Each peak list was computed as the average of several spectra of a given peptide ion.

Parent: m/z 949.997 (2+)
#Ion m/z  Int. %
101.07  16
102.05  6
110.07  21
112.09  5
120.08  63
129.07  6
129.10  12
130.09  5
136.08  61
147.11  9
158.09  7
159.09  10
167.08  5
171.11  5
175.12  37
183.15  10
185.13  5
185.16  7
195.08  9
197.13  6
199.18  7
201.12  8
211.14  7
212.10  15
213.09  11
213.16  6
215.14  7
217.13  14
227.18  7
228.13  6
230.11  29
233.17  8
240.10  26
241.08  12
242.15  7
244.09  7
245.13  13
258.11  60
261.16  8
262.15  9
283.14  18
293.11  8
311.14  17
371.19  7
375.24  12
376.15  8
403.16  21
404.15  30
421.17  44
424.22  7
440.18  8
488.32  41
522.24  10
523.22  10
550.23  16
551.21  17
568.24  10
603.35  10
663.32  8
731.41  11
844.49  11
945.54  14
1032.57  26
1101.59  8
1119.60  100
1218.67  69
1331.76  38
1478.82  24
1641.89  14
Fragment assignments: {"175.12": "y1+", "262.15": "y2+", "375.24": "y3+", "488.32": "y4+", "603.35": "y5+", "731.41": "y6+", "844.49": "y7+", "945.54": "y8+", "1032.57": "y9+", "1119.60": "y10+", "1218.67": "y11+", "1331.76": "y12+", "1478.82": "y13+", "1641.89": "y14+", "258.11": "b2+", "421.17": "b3+", "568.24": "b4+", "158.09": "y1-NH3+", "245.13": "y2-NH3+", "1101.59": "y10-H2O+", "240.10": "b2-H2O+", "241.08": "b2-NH3+", "403.16": "b3-H2O+", "404.15": "b3-NH3+", "550.23": "b4-H2O+", "551.21": "b4-NH3+", "663.32": "b5-H2O+", "101.07": "a1+", "230.11": "a2+", "185.16": "internal-LV-CO", "197.13": "internal-TI-H2O", "199.18": "internal-IL-CO", "201.12": "internal-LS", "213.16": "internal-LV", "215.14": "internal-TI", "227.18": "internal-IL", "233.17": "internal-FL-CO", "242.15": "internal-IQ", "244.09": "internal-QD", "261.16": "internal-FL", "283.14": "internal-YF-CO", "293.11": "internal-EY", "311.14": "internal-YF", "424.22": "internal-YFL", "440.18": "internal-EYF", "102.05": "E immonium", "112.09": "R-NH3 immonium", "120.08": "F immonium", "136.08": "Y immonium"}
Interpretation: QEYFLVSSTIQDILSR
Probability correct: 99%
Not ruled out: nothing close
Mods: none; Calculated mass: 1897.9785 Da; Cleavages seen: 14 of 15; From protein: Glycogen phosphorylase (glgP, P0AC86); Protein positions: 285-300; Species: Escherichia coli

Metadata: Taxon: Escherichia coli. Fragmentation was done with HCD.